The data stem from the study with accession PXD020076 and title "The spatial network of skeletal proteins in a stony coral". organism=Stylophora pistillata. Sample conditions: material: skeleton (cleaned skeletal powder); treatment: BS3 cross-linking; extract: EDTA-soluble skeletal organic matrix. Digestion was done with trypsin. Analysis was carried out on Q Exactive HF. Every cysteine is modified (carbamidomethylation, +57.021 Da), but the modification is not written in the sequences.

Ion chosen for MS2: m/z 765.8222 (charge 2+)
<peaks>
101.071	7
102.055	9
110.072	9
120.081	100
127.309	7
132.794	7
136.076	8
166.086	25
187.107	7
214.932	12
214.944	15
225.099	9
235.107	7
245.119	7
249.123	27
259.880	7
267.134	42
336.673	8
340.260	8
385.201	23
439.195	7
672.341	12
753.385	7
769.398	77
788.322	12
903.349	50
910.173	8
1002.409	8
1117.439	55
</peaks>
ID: HSVDSFDDVDFTF (99%)
Modifications: none
Chemical formula: C69H91N15O25
Calculated mass: 1529.6311 Da
Mass error: -0.8 ppm
Matched intensity: 62%
Backbone bonds with an ion: 8 of 12
Neutral mass: 1529.630 Da
Cleavage: one end was not made by the enzyme
Order not fixed by the main ion series: H1-S2, V3-D4, S5-D7
Annotation:
110.072  imm. H
120.081  imm. F
166.086  y1
187.107  SV internal
225.099  b2
235.107  SF internal
249.123  y2-H2O
267.134  y2
439.195  b4
788.322  b7
903.349  b8
1002.409  b9
1117.439  b10